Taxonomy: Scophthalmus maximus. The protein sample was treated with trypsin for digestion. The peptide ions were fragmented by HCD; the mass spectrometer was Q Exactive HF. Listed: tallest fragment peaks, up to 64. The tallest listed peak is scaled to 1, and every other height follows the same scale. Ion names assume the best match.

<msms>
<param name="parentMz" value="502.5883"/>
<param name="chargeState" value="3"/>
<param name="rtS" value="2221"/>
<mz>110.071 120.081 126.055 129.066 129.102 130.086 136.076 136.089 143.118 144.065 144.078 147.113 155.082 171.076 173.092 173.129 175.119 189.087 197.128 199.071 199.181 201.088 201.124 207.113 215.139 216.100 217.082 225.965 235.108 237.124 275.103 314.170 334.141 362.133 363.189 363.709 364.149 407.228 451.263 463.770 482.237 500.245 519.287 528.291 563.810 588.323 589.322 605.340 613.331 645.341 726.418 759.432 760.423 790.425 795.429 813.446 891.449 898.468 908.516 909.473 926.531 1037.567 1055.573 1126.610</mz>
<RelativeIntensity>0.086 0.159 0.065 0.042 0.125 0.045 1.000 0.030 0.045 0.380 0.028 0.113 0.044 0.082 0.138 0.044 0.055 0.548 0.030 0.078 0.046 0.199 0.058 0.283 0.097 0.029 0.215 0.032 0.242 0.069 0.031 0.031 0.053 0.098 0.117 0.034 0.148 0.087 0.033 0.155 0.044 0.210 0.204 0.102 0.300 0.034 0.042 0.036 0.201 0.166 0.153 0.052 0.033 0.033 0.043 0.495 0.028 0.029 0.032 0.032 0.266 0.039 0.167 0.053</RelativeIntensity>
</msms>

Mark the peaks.
147.113 → y1 +K
363.189 → y3 +SE
500.245 → y4 +H
613.331 → y5 +L
726.418 → y6 +L
363.709 → y6²⁺
813.446 → y7 +S
407.228 → y7²⁺
926.531 → y8 +L
463.770 → y8²⁺
1055.573 → y9 +E
528.291 → y9²⁺
1126.610 → y10 +A
563.810 → y10²⁺
645.341 → y11²⁺ +Y
217.082 → b2 +DT
129.102 → y1-H2O
130.086 → y1-NH3
173.092 → y3-H2O²⁺
482.237 → y4-H2O
795.429 → y7-H2O
908.516 → y8-H2O
1037.567 → y9-H2O
519.287 → y9-H2O²⁺
199.071 → b2-H2O
362.133 → b3-H2O
189.087 → a2
173.129 → internal-LS-CO
201.088 → internal-AE
201.124 → internal-LS
207.113 → internal-YA-CO
235.108 → internal-YA
314.170 → internal-AEL
364.149 → internal-YAE
451.263 → internal-SLLH
110.071 → Imm-H
136.076 → Imm-Y

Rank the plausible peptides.
* DTYAELSLLHSEK | 99%

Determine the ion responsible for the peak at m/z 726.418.
Assignment for m/z 726.418: y6, i.e. the last 6 residues (LLHSEK), charge 1+.

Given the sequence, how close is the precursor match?
The m/z should be 502.5876 in theory, so the error is +1.4 ppm.